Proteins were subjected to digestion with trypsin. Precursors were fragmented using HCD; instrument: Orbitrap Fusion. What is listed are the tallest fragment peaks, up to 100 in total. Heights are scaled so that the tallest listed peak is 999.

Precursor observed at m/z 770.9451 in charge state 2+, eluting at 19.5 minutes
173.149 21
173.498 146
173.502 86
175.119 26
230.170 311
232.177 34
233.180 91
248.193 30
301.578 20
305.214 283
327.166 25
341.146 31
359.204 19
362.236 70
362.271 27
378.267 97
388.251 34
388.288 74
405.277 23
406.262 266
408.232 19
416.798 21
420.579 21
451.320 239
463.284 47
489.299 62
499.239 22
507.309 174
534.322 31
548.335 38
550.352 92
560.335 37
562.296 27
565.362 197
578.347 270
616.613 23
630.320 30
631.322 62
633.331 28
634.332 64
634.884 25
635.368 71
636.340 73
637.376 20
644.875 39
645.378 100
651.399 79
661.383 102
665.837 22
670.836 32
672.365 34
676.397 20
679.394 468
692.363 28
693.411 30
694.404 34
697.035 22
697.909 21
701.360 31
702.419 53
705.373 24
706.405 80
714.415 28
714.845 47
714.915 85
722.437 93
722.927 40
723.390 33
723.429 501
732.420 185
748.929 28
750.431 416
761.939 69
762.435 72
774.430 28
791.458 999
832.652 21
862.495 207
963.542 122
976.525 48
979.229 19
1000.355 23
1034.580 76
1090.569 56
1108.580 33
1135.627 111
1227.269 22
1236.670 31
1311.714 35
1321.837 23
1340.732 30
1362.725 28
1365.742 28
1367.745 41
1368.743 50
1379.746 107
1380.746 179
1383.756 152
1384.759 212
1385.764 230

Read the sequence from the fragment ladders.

Precursor: m/z 770.9451; charge: 2+; neutral mass: 1539.876 Da.

y ladder as read from the C-terminus, with water plus a proton (19.018) as the base:
y1 451.320: +432.302 = K(+304.21)
y2 565.362: +114.042 = N
y3 694.404: +129.042 = E
y4 791.458: +97.054 = P
y5 862.495: +71.037 = A
y6 963.542: +101.047 = T
y7 1034.580: +71.038 = A
y8 1135.627: +101.047 = T
From the final y ion to the full peptide (MH+): 405.26 = T with the terminal +304.21

b ladder (N-terminus first), start = proton (1.007):
b1 406.262: +405.255 = T with the terminal +304.21
b2 507.309: +101.047 = T
b3 578.347: +71.038 = A
b4 679.394: +101.047 = T
b5 750.431: +71.037 = A
b7 976.525: +226.094 = a mass that would fit E + P
b8 1090.569: +114.044 = N
Last b ion to whole peptide (MH+, less water): 432.30 = K(+304.21)

So the match is [+304.2071]-TTATAPENK[+304.2071], and its mass works out to 1539.875 Da.

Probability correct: 0.99
Assigned peaks:
  305.214 whole tag
  341.146 int(PEN)
  378.267 a1
  406.262 b1
  451.320 y1
  489.299 b2-H2O
  507.309 b2
  548.335 y2-NH3
  550.352 a3
  560.335 b3-H2O
  565.362 y2
  578.347 b3
  651.399 a4
  661.383 b4-H2O
  676.397 y3-H2O
  679.394 b4
  694.404 y3
  722.437 a5
  732.420 b5-H2O
  750.431 b5
  761.939 prec-H2O^2+
  762.435 prec-NH3^2+
  774.430 y4-NH3
  791.458 y4
  862.495 y5
  963.542 y6
  976.525 b7
  1034.580 y7
  1090.569 b8
  1135.627 y8